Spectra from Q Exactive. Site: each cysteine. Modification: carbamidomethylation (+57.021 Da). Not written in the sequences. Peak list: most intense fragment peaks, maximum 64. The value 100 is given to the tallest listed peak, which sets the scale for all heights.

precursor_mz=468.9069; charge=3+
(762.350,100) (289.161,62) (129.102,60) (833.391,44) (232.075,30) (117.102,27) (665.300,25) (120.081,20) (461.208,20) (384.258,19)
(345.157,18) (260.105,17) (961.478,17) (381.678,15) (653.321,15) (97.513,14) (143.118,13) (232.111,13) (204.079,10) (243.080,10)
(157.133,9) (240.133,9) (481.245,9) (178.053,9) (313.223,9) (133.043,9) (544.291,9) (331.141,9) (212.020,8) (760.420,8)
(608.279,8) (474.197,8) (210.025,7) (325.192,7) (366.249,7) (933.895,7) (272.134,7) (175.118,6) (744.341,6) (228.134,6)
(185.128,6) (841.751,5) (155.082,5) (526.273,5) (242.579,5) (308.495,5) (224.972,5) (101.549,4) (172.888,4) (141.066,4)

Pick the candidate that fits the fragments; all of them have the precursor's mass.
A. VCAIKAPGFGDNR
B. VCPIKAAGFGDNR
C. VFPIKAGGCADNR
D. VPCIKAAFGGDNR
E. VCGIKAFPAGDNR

A fits best. Count of matched b and y ions: 13 for A, 7 for B, 3 for C, 5 for D and 5 for E.

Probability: 0.99
Ion assignments: 762.350 (y7+); 289.161 (y2+); 833.391 (y8+); 232.075 (internal CA); 665.300 (y6+); 120.081 (imm. F); 461.208 (y4+); 384.258 (internal AIKA); 345.157 (internal CAI); 260.105 (b2+); 961.478 (y9+); 381.678 (y7++); 653.321 (y12++); 232.111 (a2+); 204.079 (internal CA-CO); 157.133 (internal AI-CO); 481.245 (y9++); 313.223 (internal AIK); 133.043 (imm. C(cam)); 331.141 (b3+); 608.279 (y5+); 474.197 (internal PGFGD); 272.134 (y2-NH3+); 175.118 (y1+); 744.341 (y7-H2O+); 185.128 (internal AI); 155.082 (internal PG)